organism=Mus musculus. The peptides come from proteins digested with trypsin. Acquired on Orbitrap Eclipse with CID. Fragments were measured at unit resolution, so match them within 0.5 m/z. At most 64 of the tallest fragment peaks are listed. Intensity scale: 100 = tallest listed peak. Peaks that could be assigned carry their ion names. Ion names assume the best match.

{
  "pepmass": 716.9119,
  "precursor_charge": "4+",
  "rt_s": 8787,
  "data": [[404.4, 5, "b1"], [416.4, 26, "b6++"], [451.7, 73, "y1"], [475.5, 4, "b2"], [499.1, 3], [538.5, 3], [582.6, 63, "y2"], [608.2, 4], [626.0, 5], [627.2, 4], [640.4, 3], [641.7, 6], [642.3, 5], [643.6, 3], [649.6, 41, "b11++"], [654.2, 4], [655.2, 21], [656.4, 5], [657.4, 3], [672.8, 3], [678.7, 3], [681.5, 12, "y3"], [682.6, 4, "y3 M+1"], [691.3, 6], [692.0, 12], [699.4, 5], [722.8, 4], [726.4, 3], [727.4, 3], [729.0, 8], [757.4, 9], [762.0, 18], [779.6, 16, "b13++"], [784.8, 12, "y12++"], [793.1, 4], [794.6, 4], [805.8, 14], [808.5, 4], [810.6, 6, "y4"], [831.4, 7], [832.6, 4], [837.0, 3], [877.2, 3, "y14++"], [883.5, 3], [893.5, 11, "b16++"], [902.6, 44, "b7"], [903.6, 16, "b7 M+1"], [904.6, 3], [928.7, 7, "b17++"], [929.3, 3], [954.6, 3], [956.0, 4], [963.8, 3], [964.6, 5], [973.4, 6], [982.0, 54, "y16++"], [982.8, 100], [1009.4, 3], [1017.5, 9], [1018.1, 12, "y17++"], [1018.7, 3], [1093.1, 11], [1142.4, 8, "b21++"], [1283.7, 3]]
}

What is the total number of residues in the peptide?
Length: 23 residues.

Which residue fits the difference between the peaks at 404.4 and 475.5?
Gap: 71.1 | Match: alanine (A) | Residue mass: 71.0

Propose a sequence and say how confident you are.
[TMTpro]-VAAGDLAPINAFIGGLAAQEVMK[TMTpro]
Est. probability: 99%
Runners-up: none in contention

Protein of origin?
Ubiquitin-like modifier-activating enzyme 1 (Uba1, Q02053), residues 389 to 411.

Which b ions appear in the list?
b1, b2, b6, b7, b11, b13, b16, b17 and b21.

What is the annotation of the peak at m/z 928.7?
Identity of m/z 928.7: b17++ - the first 17 residues (VAAGDLAPINAFIGGLA), charge 2+.